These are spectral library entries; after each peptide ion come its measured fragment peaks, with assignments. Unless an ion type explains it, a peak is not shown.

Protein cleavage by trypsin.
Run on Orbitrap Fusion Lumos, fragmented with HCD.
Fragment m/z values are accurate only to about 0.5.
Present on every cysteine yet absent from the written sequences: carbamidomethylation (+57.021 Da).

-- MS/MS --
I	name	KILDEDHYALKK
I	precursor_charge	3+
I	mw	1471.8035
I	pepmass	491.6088
m/z;Abund;Ion
225.19;17;b2-NH3
242.20;13;b2
380.40;12;y6++
426.37;17;b7++
459.42;19;y4
485.76;46;p-H2O+++
502.42;18;y8++
507.83;15;b8++
543.48;24;b9++
560.05;27;y9++
607.52;27;y10-H2O++
616.54;100;y10++
622.49;25;y5
664.06;14;b11++ or y11-H2O++
673.13;59;y11++
714.40;14;b6
759.45;15;y6
851.46;12;b7
1085.58;12;b9
1118.61;15;y9
1119.65;12;y9 isotope
Probability: 98%

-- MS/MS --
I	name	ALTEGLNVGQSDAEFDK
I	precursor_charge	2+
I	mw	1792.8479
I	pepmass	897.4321
m/z;Abund;Ion
157.17;13;a2
185.14;16;b2
262.19;9;y2
268.22;10;b3-H2O
286.28;10;b3
397.30;9;b4-H2O
409.29;23;y3
454.31;13;b5-H2O
472.29;9;b5
538.34;12;y4
567.35;10;b6-H2O
609.38;24;y5
610.34;8;y5 isotope
682.40;7;b7-NH3
724.41;11;y6
798.54;7;b8
811.41;26;y7
812.41;11;y7 isotope
922.43;7;y8-NH3
939.49;9;y8
979.50;7;y9-NH3
996.52;100;y9
997.44;54;y9 isotope
1095.57;31;y10
1096.55;19;y10 isotope
1192.56;9;y11-NH3
1209.57;43;y11
1210.56;30;y11 isotope
1322.71;10;y12
1323.68;7;y12 isotope
1379.71;26;y13
1380.70;21;y13 isotope
1508.73;7;y14
1509.68;7;y14 isotope
Probability: 99%